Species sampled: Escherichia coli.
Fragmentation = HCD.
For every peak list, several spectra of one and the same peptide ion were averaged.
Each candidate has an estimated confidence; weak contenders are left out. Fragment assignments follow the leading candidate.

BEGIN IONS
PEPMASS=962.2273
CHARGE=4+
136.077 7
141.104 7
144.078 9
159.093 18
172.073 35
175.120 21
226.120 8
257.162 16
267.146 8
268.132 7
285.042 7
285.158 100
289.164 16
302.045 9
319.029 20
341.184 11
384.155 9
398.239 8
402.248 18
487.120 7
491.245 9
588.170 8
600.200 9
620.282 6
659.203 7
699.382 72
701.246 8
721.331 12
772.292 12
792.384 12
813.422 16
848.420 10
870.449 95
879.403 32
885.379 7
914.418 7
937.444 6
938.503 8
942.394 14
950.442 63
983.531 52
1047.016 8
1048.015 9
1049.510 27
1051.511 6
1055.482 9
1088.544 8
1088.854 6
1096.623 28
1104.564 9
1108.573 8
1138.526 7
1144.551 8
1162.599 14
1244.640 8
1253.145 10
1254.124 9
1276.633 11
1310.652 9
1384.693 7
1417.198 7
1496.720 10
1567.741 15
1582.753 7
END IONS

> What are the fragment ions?
136.077 = immonium Y, 144.078 = a2+, 159.093 = immonium W, 172.073 = b2+, 175.120 = y1+, 257.162 = a3+, 267.146 = b3-H2O+, 268.132 = b3-NH3+, 285.158 = b3+, 398.239 = b4+, 491.245 = y4+, 620.282 = y5+, 721.331 = y6+, 792.384 = y7+, 848.420 = y16++, 879.403 = y8+, 950.442 = y9+, 1049.510 = y10+, 1162.599 = y11+, 1244.640 = y35+++, 1253.145 = y24++, 1276.633 = y12+, 1310.652 = y25++, 1417.198 = y27++, 1496.720 = y14+, 1567.741 = y15+

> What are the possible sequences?
1. NGLLWDNSLNVDGIKTGHTDKAGYNLVASATEGQMR: confident

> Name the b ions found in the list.
b2, b3 and b4.

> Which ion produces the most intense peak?
m/z 285.158 corresponds to b3+, i.e. the first 3 residues (NGL), charge 1+.